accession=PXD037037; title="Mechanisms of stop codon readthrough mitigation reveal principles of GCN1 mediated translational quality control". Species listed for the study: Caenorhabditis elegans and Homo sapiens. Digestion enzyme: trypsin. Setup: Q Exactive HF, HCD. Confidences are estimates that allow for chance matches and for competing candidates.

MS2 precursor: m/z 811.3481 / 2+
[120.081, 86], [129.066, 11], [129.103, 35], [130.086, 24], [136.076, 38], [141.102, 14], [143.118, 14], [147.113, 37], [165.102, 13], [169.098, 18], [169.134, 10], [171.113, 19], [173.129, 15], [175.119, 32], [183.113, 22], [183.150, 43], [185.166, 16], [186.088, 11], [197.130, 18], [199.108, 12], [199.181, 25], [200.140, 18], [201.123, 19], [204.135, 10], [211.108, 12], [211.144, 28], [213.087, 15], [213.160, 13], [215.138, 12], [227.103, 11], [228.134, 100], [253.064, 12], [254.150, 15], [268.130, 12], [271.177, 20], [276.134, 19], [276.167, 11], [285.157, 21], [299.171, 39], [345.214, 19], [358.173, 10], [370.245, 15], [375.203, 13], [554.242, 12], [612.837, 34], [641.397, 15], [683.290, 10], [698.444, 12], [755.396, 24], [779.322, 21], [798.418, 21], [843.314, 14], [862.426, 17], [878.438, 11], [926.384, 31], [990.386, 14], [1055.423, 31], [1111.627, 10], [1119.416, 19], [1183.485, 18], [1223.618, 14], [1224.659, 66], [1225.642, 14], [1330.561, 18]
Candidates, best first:
#1 INFQEFC(+57.02)EMM(+15.99)TR | toss-up, 55%
#2 INFQEFC(+57.02)EM(+15.99)MTR | toss-up, 45%
The doubt is over which residue is modified.
Neutral mass: 1620.682 Da
Peak assignments under the best match:
b(2)	228.134
F immonium	120.081
y(1)	175.119
y(8)-CH4SO	1055.423
y(7)-CH4SO	926.384
y(6)-CH4SO	779.322
a(2)	200.140
y(10)-CH4SO	1330.561
y(9)-CH4SO	1183.485
y(6)	843.314
y(7)	990.386
b(3)	375.203
b(2)-NH3	211.108
y(4)	554.242
y(2)	276.167
y(5)	683.290
b(3)-NH3	358.173